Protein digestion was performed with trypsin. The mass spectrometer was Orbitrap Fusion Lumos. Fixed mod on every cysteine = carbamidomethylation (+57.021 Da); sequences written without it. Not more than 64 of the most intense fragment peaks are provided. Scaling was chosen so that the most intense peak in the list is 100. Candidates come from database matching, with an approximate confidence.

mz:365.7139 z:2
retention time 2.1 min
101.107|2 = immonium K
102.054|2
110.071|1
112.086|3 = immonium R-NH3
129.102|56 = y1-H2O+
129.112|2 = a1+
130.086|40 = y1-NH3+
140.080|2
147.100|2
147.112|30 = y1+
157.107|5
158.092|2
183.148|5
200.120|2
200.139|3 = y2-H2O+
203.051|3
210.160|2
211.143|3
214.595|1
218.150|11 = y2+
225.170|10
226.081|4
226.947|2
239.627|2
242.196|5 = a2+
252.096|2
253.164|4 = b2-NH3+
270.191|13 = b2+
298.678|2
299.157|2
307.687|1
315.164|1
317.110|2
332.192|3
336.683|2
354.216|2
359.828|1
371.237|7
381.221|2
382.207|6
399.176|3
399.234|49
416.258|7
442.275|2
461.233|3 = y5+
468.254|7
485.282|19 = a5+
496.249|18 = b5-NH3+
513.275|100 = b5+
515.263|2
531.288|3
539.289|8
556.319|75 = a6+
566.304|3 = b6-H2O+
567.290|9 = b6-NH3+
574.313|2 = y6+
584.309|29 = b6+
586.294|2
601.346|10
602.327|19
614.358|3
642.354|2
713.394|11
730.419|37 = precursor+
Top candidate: RLGDAAK (0.75)